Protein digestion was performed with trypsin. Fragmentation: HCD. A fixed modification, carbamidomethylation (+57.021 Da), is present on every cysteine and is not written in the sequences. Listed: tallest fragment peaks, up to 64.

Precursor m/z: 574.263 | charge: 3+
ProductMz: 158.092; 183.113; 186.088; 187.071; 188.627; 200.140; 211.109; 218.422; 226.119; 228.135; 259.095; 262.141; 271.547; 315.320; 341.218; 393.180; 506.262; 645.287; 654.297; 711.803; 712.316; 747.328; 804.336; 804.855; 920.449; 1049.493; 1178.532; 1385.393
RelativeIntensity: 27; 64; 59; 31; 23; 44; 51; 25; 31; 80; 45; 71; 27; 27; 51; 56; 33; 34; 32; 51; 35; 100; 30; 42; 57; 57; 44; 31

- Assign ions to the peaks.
  int. NA-CO at 158.092, int. NA at 186.088, int. AD at 187.071, a2 at 200.140, b2-NH3 at 211.109, b2 at 228.135, int. EE at 259.095, y2 at 262.141, y3 at 393.180, y4 at 506.262, y11-H2O++ at 645.287, y11++ at 654.297, y12++ at 711.803, y13++ at 747.328, y14++ at 804.336, y8 at 920.449, y9 at 1049.493, y10 at 1178.532

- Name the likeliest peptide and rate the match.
  * LNADEEEGKNDIMDK [0.99]

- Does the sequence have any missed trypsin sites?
  It contains 1, located after K9.